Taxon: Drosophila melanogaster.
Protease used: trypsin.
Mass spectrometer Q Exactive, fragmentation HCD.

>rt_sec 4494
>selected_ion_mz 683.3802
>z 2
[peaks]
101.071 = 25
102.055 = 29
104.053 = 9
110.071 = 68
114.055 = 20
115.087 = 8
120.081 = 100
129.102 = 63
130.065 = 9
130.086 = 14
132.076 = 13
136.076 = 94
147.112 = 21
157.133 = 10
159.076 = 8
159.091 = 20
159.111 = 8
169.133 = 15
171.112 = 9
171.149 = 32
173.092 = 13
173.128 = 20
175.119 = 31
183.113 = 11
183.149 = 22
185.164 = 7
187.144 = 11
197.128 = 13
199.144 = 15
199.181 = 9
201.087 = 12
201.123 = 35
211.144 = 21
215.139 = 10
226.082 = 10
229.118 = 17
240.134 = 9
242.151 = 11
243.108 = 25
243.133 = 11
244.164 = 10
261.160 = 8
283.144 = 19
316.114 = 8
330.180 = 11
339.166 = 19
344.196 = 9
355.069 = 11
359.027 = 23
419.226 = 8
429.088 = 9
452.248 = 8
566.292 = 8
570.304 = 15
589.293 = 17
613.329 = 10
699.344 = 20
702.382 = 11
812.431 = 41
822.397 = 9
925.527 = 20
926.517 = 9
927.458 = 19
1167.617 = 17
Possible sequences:
  VVNQLLEFTFR, 99%
Monoisotopic mass: 1364.7452 Da | Precursor mass error: +0.4 ppm | Share of listed intensity explained: 26% | Bonds covered: 5 of 10 | Observed mass: 1364.746 Da
Identified fragments:
immonium Q 101.07
immonium E 102.06
immonium F 120.08
a2 171.15
y1 175.12
b2 199.14
y4 570.30
y5 699.34
y6 812.43
y9 1167.62